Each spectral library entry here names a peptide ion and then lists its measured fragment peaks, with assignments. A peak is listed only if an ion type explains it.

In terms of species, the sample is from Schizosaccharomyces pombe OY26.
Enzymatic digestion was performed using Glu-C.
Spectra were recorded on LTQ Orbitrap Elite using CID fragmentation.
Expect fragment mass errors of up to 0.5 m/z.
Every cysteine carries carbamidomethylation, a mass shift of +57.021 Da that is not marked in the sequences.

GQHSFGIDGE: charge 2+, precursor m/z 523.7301
Mz 204.96 Int 21 = y2
Mz 302.02 Int 21 = y3-H2O
Mz 320.08 Int 27 = y3
Mz 410.20 Int 5 = b4
Mz 421.74 Int 21 = b8++
Mz 433.15 Int 7 = y4
Mz 472.18 Int 12 = y5-H2O
Mz 490.16 Int 15 = y5
Mz 539.21 Int 13 = b5-H2O
Mz 557.29 Int 12 = b5
Mz 614.25 Int 13 = b6
Mz 619.23 Int 5 = y6-H2O
Mz 637.23 Int 6 = y6
Mz 699.30 Int 8 = a7
Mz 709.34 Int 13 = b7-H2O
Mz 724.24 Int 4 = y7
Mz 727.32 Int 100 = b7
Mz 728.31 Int 39 = b7 M+1
Mz 824.37 Int 4 = b8-H2O
Mz 842.40 Int 40 = b8
Mz 899.32 Int 18 = b9
Mz 900.37 Int 6 = b9 M+1
Confidence: very strong, 99%

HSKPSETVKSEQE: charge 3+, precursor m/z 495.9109
Mz 147.94 Int 27 = y1
Mz 225.06 Int 24 = b2
Mz 258.06 Int 27 = y2-H2O
Mz 375.14 Int 30 = b7-H2O++
Mz 432.17 Int 28 = b4-H2O
Mz 433.91 Int 100 = b8++
Mz 605.76 Int 47 = b11++
Mz 620.28 Int 53 = y5
Mz 669.76 Int 98 = b12++
Mz 675.11 Int 38 = y12++
Mz 719.30 Int 28 = y6
Mz 820.29 Int 25 = y7
Confidence: very strong, 99%

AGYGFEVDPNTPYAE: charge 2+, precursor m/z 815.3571
Mz 468.28 Int 7 = a5
Mz 479.21 Int 52 = y4
Mz 496.26 Int 10 = b5
Mz 580.27 Int 7 = y5
Mz 607.20 Int 7 = b6-H2O
Mz 625.20 Int 16 = b6
Mz 696.37 Int 8 = a7
Mz 706.31 Int 36 = b7-H2O
Mz 724.34 Int 80 = b7
Mz 725.30 Int 11 = b7 M+1
Mz 821.32 Int 7 = b8-H2O
Mz 839.35 Int 78 = b8
Mz 840.27 Int 11 = b8 M+1
Mz 888.47 Int 28 = y8-H2O
Mz 906.39 Int 100 = y8
Mz 987.35 Int 10 = y9-H2O
Mz 1005.43 Int 17 = y9
Mz 1116.48 Int 8 = y10-H2O
Mz 1151.55 Int 68 = b11
Mz 1152.73 Int 8 = b11 M+1
Mz 1411.68 Int 20 = b13
Mz 1482.77 Int 9 = b14
Confidence: very strong, 99%